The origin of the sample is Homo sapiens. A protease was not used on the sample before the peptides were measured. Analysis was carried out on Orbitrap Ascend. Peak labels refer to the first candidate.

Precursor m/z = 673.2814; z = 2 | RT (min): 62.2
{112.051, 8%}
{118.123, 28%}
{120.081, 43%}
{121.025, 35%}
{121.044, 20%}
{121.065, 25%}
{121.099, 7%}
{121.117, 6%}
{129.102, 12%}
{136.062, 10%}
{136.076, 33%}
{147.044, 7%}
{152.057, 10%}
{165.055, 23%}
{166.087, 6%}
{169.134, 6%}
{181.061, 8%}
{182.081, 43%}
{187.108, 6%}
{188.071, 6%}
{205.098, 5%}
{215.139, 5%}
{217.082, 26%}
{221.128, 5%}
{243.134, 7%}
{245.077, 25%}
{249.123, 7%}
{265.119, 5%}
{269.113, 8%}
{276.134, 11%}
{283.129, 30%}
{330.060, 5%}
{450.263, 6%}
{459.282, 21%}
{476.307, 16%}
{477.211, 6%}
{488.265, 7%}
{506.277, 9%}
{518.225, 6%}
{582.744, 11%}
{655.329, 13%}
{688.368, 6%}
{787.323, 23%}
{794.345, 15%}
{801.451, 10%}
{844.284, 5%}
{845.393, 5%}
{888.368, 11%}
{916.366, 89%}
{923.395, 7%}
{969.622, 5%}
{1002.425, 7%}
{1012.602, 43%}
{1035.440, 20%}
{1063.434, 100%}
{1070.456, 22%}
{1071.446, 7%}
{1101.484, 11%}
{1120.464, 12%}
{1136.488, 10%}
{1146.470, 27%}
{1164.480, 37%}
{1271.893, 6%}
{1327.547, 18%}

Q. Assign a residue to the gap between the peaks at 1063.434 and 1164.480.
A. Observed 101.046, residue mass 101.048, matched to threonine (T).

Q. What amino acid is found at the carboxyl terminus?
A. It is tyrosine (Y).

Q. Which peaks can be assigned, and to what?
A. immonium F at 120.081, immonium Y at 136.076, y1 at 182.081, a2 at 217.082, internal FT-CO at 221.128, b2 at 245.077, internal FT at 249.123, y2-H2O at 265.119, y2 at 283.129, b10++ at 582.744, b7 at 787.323, a8 at 888.368, b8 at 916.366, y8 at 1002.425, a9 at 1035.440, b9 at 1063.434, y9 at 1101.484, a10 at 1136.488, b10-H2O at 1146.470, b10 at 1164.480

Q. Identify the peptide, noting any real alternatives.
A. {"DEVDRGDEFTY": 0.99}

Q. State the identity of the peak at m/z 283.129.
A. The peak at m/z 283.129 comes from y2, that is, the last 2 residues (TY), charge 1+.

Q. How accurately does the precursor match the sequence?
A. Compared with the calculated m/z (673.2808), the error amounts to +0.9 ppm.